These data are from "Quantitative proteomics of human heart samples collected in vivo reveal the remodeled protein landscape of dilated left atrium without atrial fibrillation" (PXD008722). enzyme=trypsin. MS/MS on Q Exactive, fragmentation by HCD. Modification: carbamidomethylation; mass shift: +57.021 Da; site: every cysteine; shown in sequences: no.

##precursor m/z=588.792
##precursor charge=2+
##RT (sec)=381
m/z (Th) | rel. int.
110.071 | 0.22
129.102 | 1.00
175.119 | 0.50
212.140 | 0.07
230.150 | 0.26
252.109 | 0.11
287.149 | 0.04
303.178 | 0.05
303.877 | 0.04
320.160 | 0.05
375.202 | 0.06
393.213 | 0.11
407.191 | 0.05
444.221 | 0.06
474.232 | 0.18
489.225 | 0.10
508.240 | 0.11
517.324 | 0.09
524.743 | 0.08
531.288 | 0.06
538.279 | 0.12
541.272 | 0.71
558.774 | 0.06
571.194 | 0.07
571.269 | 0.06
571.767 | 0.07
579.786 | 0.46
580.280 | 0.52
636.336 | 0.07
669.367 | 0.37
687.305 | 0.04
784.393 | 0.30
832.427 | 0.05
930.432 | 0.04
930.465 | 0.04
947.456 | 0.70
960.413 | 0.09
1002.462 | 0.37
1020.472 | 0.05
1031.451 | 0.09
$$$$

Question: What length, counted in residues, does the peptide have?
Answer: The peptide has 9 residues.

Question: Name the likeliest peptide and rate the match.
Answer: {"KASWEERDR": "high"}

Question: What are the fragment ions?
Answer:
175.119 → y1
444.221 → b7²⁺
489.225 → y7²⁺
524.743 → y8²⁺
579.786 → precursor-H2O²⁺
580.280 → precursor-NH3²⁺
687.305 → y5-NH3
960.413 → y7-NH3
1002.462 → b8
1031.451 → y8-NH3

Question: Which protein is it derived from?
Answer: Small ribosomal subunit protein mS22 (MRPS22, P82650), residues 183 to 191.

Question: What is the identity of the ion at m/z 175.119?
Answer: At m/z 175.119 the ion is y1, which denotes the last residue (R), charge 1+.

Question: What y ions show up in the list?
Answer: y1, y7 and y8.